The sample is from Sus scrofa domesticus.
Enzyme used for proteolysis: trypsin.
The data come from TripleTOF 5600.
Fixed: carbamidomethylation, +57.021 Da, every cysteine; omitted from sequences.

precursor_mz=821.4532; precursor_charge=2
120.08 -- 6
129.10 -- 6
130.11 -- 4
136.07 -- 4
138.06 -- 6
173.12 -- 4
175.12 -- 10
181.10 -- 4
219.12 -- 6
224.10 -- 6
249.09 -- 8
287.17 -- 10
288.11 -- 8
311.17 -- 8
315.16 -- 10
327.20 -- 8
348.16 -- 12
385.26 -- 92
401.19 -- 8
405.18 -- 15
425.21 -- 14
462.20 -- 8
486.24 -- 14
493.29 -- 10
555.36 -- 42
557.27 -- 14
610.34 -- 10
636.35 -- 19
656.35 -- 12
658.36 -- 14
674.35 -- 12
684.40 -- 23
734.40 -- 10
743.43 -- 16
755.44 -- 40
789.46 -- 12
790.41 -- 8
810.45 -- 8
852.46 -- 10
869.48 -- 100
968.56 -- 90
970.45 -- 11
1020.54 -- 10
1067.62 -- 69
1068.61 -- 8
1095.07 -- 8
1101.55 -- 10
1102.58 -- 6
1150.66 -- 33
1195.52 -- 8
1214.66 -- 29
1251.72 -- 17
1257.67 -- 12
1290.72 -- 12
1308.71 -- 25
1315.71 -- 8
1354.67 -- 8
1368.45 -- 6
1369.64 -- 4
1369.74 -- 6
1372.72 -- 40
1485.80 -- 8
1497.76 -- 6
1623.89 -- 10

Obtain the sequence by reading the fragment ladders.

The precursor's neutral mass is 1640.892 Da, given m/z 821.4532 and charge 2+.

y fragments, read from the C-terminus, starting with one water and one proton (19.018):
y1 175.12: +156.10 = R
y3 385.26: +210.14 = a gap consistent with L/I + P
y5 555.36: +170.10 = a gap consistent with A + V, or G + L/I
y6 684.40: +129.04 = E
y7 755.44: +71.04 = A
y8 869.48: +114.04 = N
y9 968.56: +99.08 = V
y10 1067.62: +99.06 = V
y11 1214.66: +147.04 = M(+15.99)
y12 1315.71: +101.05 = T
y13 1372.72: +57.01 = G
y14 1485.80: +113.08 = L/I
From the last y ion to the whole peptide (MH+): 156.10 = a gap consistent with R, or G + V

b ladder as read from the N-terminus, with a proton (1.007) as the base:
b 327.20: +326.19 = a stretch that the mass alone does not identify
b 674.35: +347.15 = a stretch that the mass alone does not identify

Reading, N- to C-terminus: {156.10}LGTM(ox)VVNAE{170.10}{210.14}R (unresolved stretches are given as masses). L stands for leucine or isoleucine, which have the same mass.

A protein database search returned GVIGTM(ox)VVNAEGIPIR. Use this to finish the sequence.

- GV: calculated 156.090, observed 156.10
- GI: calculated 170.106, observed 170.10
- PI: calculated 210.137, observed 210.14
The peptide's calculated mass is 1640.892 Da.

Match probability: 99%
Assigned peaks: 175.12: y1+, 385.26: y3+, 555.36: y5+, 684.40: y6+, 755.44: y7+, 869.48: y8+, 968.56: y9+, 1067.62: y10+, 1214.66: y11+, 1315.71: y12+, 658.36: y12++, 1372.72: y13+, 1485.80: y14+, 327.20: b4+, 674.35: b7+, 1257.67: b13+, 852.46: y8-NH3+, 1150.66: y11-CH4SO+, 734.40: y14-H2O++, 557.27: b6-H2O+, 656.35: b7-H2O+, 129.10: a2+, 789.46: p-CH4SO++, 249.09: internal-TM(ox), 348.16: internal-TM(ox)V, 405.18: internal-GTM(ox)V